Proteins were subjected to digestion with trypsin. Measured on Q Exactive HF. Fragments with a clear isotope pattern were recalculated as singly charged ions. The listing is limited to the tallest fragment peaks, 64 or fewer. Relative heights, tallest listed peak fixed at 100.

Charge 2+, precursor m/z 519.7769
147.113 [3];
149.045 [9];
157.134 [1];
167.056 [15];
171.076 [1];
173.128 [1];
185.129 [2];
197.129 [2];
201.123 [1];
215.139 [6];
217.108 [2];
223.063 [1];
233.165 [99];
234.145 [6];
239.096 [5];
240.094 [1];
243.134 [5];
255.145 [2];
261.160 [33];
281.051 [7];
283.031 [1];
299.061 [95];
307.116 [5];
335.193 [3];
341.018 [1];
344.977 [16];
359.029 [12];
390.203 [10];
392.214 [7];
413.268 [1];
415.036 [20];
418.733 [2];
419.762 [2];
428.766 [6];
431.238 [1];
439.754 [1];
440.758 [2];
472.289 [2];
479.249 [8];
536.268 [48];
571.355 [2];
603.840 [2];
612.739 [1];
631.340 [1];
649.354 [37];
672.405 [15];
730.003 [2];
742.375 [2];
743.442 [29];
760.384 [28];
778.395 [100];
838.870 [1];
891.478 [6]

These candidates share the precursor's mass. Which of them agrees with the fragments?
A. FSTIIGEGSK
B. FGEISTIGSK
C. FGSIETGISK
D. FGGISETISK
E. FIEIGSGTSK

Best fit: E

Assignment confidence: secure
Labelled peaks: 147.113 is y1; 234.145 is y2; 335.193 is y3; 392.214 is y4; 479.249 is y5; 536.268 is y6; 649.354 is y7; 778.395 is y8; 891.478 is y9; 261.160 is b2; 390.203 is b3; 631.340 is y7-H2O; 760.384 is y8-H2O; 233.165 is a2; 215.139 is internal-IE-CO; 243.134 is internal-IE